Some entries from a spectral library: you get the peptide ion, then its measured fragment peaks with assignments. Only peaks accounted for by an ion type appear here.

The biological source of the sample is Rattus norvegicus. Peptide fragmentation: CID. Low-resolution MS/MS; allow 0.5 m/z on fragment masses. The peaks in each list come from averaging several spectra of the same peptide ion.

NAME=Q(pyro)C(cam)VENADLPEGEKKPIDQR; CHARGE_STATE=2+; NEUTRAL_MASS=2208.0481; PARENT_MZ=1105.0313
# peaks
1907.80,92[b17 iso1] 1906.70,100[b17] 1890.80,10[b17-NH3 iso1] 1889.70,15[b17-NH3] 1582.60,25[b14 iso1]
1581.60,34[b14] 1410.70,28[y12 iso1] 1409.70,46[y12] 1297.60,36[y11 iso1] 1296.70,58[y11]
1071.60,17[y9 iso1] 1070.50,35[y9] 885.60,10[y7 iso1] 884.60,24[y7] 855.70,16[y15++]
800.20,13[b7] 782.40,13[b7-H2O or b14-H2O++] 757.60,9[y6 iso1] 756.40,22[y6] 705.60,72[y12++]
696.40,12[y12-H2O++] 686.30,14[b6 iso1] 685.30,47[b6] 629.40,13[y5 iso1] 628.40,47[y5]
Match confidence: very high

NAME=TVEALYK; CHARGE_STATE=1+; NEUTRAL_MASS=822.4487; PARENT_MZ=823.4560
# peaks
805.40,34[prec-H2O] 677.30,21[b6] 660.20,13[b6-H2O iso1] 659.20,82[b6-H2O] 623.30,37[y5]
605.30,10[y5-H2O] 514.10,31[b5] 497.10,13[b5-H2O iso1] 496.10,100[b5-H2O] 494.30,63[y4]
486.20,13[a5] 423.20,24[y3] 401.10,30[b4] 383.00,48[b4-H2O] 310.20,34[y2]
Match confidence: very high

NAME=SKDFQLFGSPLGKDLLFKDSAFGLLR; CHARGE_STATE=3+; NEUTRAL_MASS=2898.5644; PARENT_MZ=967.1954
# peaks
1520.70,15[b14] 1363.50,13[b25++] 1343.00,24[y24++] 1285.50,30[y23++] 1266.70,14[y11]
1212.00,14[y22++] 1154.60,23[y10 iso1] 1153.60,46[y10] 1147.90,63[y21++] 1091.40,100[y20++]
1082.30,15[y20-H2O++] 1069.30,19[b19++] 1060.30,19[b19-H2O++] 1017.90,75[y19++] 1011.80,22[b18++]
1010.50,13[b9] 1008.80,16[y19-H2O++] 1007.60,14[y9 iso1] 1006.60,33[y9] 947.70,23[b17++]
945.80,52[y17++] 895.80,29[y24+++] 879.50,24[y8 iso1] 878.50,69[y8] 874.20,16[b16++]
866.40,23[b7] 857.50,15[y23+++] 764.50,17[y7 iso1] 763.50,55[y7] 719.40,15[b6]
690.70,31[y12++]
Match confidence: very high

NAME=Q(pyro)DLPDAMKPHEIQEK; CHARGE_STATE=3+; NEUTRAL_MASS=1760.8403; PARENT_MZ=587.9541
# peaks
881.50,1[y7 iso1] 880.40,3[y7] 712.10,27[y12++] 663.50,15[y11++] 606.00,13[y10++]
570.40,7[y9++] 512.80,15[y13+++] 504.90,6[y8++] 475.20,100[y12+++] 440.70,2[y7++]
Match confidence: very high